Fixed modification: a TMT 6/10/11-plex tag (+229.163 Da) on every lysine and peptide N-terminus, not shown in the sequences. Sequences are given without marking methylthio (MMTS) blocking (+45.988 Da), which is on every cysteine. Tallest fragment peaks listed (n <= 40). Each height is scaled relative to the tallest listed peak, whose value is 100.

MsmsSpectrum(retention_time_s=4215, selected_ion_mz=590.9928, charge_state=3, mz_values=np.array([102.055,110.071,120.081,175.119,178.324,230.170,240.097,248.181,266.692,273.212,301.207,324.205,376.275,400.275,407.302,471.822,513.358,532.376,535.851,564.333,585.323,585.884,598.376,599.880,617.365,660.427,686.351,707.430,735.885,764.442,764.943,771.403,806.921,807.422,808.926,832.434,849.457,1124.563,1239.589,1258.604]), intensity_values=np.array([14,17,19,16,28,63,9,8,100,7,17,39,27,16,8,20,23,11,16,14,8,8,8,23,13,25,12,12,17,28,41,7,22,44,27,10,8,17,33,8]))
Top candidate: AVLFCLSDDKR (confidence 0.99)
Formula: C72[13C]8H133N17[15N]2O21S2
Calculated monoisotopic mass: 1769.9574 Da
Matched intensity: 53%
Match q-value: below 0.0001
Protein's organism: Mus musculus
Residues the ladder does not order: C5-L6, S7-D8
Explained peaks: 266.692 (y2^2); 230.170 (cleaved tag); 324.205 (y3^2); 1239.589 (b9); 660.427 (b4); 513.358 (b3); 120.081 (F immonium); 301.207 (b1); 1124.563 (b8); 735.885 (y10^2); 400.275 (b2); 175.119 (y1); 686.351 (y9^2); 532.376 (y2); 832.434 (y5-NH3); 1258.604 (y8); 585.323 (p-NH3^3); 849.457 (y5); 273.212 (a1)

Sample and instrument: The sample under study is from Mus musculus. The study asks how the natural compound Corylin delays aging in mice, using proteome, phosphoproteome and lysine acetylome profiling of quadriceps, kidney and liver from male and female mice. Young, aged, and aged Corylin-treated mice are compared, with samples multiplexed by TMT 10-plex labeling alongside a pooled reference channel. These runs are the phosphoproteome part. Experimental condition: strain: C57BL/6J; material: quadriceps muscle; extract: TiO2 phosphopeptide enrichment (acetyl-lysine flow-through); sex: female; mixed groups: young, aged, aged + Corylin, pooled reference. Proteolysis was carried out with trypsin. The measurements were made on Orbitrap Fusion Lumos.